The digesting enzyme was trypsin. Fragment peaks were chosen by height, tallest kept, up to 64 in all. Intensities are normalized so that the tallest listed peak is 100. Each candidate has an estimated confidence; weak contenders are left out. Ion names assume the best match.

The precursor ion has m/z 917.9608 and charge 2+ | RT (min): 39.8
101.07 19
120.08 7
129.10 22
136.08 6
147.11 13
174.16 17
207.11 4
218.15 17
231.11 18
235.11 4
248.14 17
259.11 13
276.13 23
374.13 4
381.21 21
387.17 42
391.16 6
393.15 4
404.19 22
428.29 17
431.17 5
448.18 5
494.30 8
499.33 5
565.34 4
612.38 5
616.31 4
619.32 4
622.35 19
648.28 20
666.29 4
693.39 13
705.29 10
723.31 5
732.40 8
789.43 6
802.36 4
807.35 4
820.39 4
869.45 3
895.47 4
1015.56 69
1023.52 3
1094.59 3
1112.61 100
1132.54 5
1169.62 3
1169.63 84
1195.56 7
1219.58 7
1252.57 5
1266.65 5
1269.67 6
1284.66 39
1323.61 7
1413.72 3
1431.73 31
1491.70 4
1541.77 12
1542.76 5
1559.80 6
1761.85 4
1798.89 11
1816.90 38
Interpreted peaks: y11 = 1112.61, y12 = 1169.63, y10 = 1015.56, b3-NH3 = 387.17, y13 = 1284.66, y14 = 1431.73, b2 = 276.13, b3 = 404.19, y3 = 381.21, b5-H2O = 648.28, y6 = 622.35, a1 = 101.07, y2 = 218.15, a2 = 248.14, y7 = 693.39, y1 = 147.11, b2-NH3 = 259.11, y15-H2O = 1541.77, b6-H2O = 705.29, y4 = 494.30, b11-H2O = 1195.56, immonium F = 120.08, b13-H2O = 1323.61, immonium Y = 136.08, y15 = 1559.80, internal-QFD = 391.16, y15-NH3 = 1542.76, y13-H2O = 1266.65, b12-H2O = 1252.57, b6 = 723.31, internal-QFDG = 448.18, y5 = 565.34, internal-YA = 235.11, b7-H2O = 802.36, b5 = 666.29, internal-YA-CO = 207.11, y14-H2O = 1413.72
Plausible peptides:
- QFQFDGPPPQAGAIYAK 0.99
Molecular formula: C86H123N21O24
Calculated monoisotopic mass: 1833.9050 Da
Error: +1.1 ppm
Bonds covered: 13 of 16
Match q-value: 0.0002
Neutral mass: 1833.907 Da
Stretches of unproven order: Q1-F2, P8-Q10